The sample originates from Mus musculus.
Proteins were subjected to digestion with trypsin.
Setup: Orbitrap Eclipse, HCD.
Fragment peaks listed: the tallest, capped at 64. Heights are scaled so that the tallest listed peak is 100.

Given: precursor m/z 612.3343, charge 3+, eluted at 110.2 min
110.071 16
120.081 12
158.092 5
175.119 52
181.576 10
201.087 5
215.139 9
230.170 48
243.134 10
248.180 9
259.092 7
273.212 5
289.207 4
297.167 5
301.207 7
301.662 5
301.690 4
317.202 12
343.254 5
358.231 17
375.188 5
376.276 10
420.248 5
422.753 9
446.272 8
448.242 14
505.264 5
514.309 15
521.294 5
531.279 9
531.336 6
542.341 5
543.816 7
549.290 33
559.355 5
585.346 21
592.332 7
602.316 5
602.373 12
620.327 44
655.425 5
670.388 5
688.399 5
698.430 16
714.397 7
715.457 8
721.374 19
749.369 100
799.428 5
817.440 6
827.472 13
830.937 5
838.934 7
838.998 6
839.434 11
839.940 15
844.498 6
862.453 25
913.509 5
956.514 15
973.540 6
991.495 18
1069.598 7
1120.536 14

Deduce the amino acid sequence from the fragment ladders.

The precursor appears at m/z 612.3343 with charge 3+; its neutral mass is 1833.981 Da.

y series, read from the C-terminus, beginning at water plus a proton (19.018):
y1 175.119: +156.101 = R
y? 531.336: +356.217 = a gap that this step does not resolve
y? 602.373: +71.037 = A
y? 715.457: +113.084 = L/I
y? 844.498: +129.041 = E
y? 973.540: +129.042 = E
From the last y ion up to MH+: 861.45 = a gap that this step does not resolve

Beginning at a proton (1.007), read the b ions from the N-terminus:
b1 317.202: +316.195 = S with the terminal +229.16
b2 448.242: +131.040 = M
b3 549.290: +101.048 = T
b4 620.327: +71.037 = A
b5 749.369: +129.042 = E
b6 862.453: +113.084 = L/I
b7 991.495: +129.042 = E
b8 1120.536: +129.041 = E

Sequence with mass gaps: [+229.1629]-SMTAELEELA(356.217 Da)R. Mass does not tell L from I, so L stands for either.

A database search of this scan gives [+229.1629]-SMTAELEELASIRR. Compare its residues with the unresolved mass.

SIR accounts for the 356.217 gap (calc. 356.217).
Total: 1833.982 Da calculated, 1833.981 Da from the precursor.

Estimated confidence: near certain, 99%
What each peak is: 175.119 [y1], 531.336 [y4], 602.373 [y5], 301.690 [y5++], 715.457 [y6], 358.231 [y6++], 844.498 [y7], 422.753 [y7++], 973.540 [y8], 543.816 [y9++], 317.202 [b1], 448.242 [b2], 549.290 [b3], 620.327 [b4], 749.369 [b5], 862.453 [b6], 991.495 [b7], 1120.536 [b8], 830.937 [b13++], 158.092 [y1-NH3], 514.309 [y4-NH3], 585.346 [y5-NH3], 698.430 [y6-NH3], 827.472 [y7-NH3], 956.514 [y8-NH3], 1069.598 [y9-NH3], 531.279 [b3-H2O], 602.316 [b4-H2O], 289.207 [a1], 420.248 [a2], 521.294 [a3], 592.332 [a4], 721.374 [a5], 201.087 [internal AE], 215.139 [internal EL-CO], 243.134 [internal EL], 259.092 [internal EE], 230.170 [tag ion]